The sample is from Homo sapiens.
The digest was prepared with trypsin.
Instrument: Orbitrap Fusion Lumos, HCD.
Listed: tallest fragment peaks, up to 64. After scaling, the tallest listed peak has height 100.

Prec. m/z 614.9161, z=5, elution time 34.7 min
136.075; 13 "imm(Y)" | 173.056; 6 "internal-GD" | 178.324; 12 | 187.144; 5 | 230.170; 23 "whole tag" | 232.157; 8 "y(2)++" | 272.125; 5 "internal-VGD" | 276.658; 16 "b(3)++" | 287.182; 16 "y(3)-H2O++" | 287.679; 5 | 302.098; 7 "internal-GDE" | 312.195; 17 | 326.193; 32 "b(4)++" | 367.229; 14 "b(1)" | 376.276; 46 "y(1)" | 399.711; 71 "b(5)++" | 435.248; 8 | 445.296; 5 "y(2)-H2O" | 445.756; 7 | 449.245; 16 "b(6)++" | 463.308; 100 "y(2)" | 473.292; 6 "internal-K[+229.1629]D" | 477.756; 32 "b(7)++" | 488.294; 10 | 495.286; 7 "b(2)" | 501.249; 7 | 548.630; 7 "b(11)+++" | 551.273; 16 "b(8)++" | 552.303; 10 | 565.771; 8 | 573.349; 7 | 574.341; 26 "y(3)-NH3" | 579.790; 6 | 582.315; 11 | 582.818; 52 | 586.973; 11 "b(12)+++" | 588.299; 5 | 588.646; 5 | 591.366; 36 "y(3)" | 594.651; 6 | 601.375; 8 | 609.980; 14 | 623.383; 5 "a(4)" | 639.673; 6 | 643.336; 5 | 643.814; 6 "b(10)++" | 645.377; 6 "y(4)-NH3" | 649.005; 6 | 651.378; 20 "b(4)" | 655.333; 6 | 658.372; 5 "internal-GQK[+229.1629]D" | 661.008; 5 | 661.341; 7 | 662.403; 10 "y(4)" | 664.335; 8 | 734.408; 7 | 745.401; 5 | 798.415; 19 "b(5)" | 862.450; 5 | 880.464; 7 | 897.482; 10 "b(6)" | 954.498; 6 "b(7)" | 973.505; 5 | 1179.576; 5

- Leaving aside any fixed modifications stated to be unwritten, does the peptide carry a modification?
  Yes. Present: a TMT 6/10/11-plex tag on the N-terminus, oxidation on M5, oxidation on M8, a TMT 6/10/11-plex tag on K11 and a TMT 6/10/11-plex tag on K22.

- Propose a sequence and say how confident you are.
  [+229.1629]-HQGVM[+15.9949]VGM[+15.9949]GQK[+229.1629]DSYVGDEAQSK[+229.1629]
Match probability: 99%

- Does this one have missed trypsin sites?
  Yes: after K11 (1 in all).